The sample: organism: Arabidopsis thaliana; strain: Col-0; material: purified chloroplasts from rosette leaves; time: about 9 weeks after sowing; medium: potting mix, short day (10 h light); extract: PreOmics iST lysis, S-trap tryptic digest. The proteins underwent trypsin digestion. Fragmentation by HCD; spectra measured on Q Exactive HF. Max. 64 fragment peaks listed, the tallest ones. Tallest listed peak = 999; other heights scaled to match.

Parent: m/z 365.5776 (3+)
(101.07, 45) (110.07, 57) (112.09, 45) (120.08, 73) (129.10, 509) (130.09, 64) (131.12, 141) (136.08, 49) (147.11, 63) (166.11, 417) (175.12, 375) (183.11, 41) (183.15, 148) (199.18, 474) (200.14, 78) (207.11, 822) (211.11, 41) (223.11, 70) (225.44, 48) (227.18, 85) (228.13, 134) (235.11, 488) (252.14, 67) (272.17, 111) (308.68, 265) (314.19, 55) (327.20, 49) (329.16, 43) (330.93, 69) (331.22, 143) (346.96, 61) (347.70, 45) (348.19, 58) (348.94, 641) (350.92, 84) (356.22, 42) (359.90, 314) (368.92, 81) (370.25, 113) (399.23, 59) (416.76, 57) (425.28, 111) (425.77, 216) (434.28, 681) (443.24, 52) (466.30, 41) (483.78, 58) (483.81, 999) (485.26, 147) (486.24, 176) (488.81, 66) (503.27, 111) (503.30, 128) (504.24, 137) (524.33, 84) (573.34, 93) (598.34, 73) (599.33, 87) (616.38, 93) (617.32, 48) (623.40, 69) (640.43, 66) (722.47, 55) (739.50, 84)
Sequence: KVQVVLRPR
Probability correct: 99%
PTMs: none; Calculated monoisotopic mass: 1093.7084 Da; Cleavages seen: 6 of 8; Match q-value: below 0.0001
Ion assignments:
* 101.07 = Q immonium
* 112.09 = R-NH3 immonium
* 175.12 = y1
* 272.17 = y2
* 327.20 = internal VQV
* 359.90 = precursor-NH3^3+
* 370.25 = y6^2+
* 425.77 = y7-NH3^2+
* 434.28 = y7^2+
* 483.81 = y8^2+
* 524.33 = y4-NH3
* 623.40 = y5-NH3
* 640.43 = y5
* 722.47 = y6-NH3
* 739.50 = y6